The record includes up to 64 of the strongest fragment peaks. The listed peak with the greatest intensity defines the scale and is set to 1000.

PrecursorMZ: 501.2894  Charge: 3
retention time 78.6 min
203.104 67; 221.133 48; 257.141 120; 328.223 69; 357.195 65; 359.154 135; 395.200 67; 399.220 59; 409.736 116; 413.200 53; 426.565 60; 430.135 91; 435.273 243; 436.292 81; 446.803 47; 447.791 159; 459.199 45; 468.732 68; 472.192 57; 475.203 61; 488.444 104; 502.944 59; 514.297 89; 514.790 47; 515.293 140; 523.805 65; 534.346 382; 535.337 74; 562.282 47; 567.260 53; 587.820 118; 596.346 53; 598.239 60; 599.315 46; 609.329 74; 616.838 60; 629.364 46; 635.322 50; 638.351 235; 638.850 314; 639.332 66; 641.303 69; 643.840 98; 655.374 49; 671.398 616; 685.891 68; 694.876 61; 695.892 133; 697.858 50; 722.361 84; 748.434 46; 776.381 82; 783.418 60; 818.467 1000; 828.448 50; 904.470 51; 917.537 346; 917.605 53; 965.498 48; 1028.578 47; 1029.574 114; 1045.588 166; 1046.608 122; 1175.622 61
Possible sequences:
1) IITEQVFHVLFR (very strong, 99%)
PTMs: none; Theoretical neutral mass: 1500.8453 Da; Mass error: +0.7 ppm; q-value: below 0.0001
Fragment ions:
  818.47 y6
  671.40 y5
  534.35 y4
  917.54 y7
  638.85 y10++ iso1
  435.27 y3
  638.35 y10++
  1045.59 y8
  359.15 internal-TEQ
  587.82 y9++
  409.74 y6++
  328.22 b3
  685.89 y11-H2O++
  694.88 y11++
  655.37 b11-H2O++
  514.79 y8-NH3++
  1028.58 y8-NH3

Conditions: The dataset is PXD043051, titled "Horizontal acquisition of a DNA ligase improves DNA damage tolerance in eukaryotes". Taxon: Adineta vaga. Sample conditions: material: whole animal soluble protein extract. The peptides result from digestion with trypsin. Measured on timsTOF Pro.